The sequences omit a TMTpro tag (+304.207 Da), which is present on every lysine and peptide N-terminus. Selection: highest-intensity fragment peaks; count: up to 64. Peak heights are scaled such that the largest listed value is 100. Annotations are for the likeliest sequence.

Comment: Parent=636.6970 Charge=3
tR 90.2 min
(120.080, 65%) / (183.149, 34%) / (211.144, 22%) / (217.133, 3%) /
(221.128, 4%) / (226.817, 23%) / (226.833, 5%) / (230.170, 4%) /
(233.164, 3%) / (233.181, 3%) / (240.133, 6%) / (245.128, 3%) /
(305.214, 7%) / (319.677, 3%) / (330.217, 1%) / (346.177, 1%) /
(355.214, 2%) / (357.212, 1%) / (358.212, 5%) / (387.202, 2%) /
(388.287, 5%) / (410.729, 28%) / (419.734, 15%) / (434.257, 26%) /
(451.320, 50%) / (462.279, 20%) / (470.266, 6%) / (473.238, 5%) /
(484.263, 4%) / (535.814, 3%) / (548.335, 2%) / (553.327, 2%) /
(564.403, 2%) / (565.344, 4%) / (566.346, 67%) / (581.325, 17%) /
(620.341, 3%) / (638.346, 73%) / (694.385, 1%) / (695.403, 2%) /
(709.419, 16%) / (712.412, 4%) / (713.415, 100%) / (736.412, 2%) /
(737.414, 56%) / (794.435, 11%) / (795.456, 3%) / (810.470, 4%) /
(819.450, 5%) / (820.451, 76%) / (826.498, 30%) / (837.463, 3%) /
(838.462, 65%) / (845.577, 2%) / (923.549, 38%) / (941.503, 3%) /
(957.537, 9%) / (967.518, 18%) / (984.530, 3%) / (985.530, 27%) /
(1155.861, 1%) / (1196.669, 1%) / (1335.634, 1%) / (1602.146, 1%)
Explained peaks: 713.42 (y3), 820.45 (b5-H2O), 638.35 (b3), 566.35 (y2), 838.46 (b5), 120.08 (imm(F)), 737.41 (b4), 451.32 (y1), 923.55 (y5), 183.15 (internal PL-CO), 826.50 (y4), 985.53 (b6), 434.26 (b1), 211.14 (internal PL), 462.28 (y5^2), 967.52 (b6-H2O), 581.33 (b2), 709.42 (a4), 957.54 (a6), 305.21 (intact tag), 358.21 (internal FPL), 473.24 (internal PLFD), 810.47 (a5), 217.13 (internal FP-CO), 245.13 (internal FP), 620.34 (b3-H2O), 535.81 (y6^2), 695.40 (y3-H2O), 548.34 (y2-H2O), 553.33 (a2), 357.21 (y3^2), 346.18 (internal TFP)
Suggested sequence: EFGVTFPLFDK, 99%
Chemical formula: C80[13C]14H140N14[15N]4O23
Precursor error: +0.1 ppm
Matched intensity: 84%
From protein: Glutathione peroxidase (bsaA, Q6MLR0)
Protein's organism: Bdellovibrio bacteriovorus

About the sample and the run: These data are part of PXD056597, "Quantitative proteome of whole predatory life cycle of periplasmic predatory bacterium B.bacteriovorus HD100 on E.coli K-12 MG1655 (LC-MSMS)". Organism of origin: Bdellovibrio bacteriovorus HD100. Recorded for this sample: strain: HD100 and K-12 MG1655; material: cell pellet; genotype: wild type; medium: Ca/HEPES buffer. The protease used was trypsin. Mass spectrometer used: Orbitrap Fusion Lumos.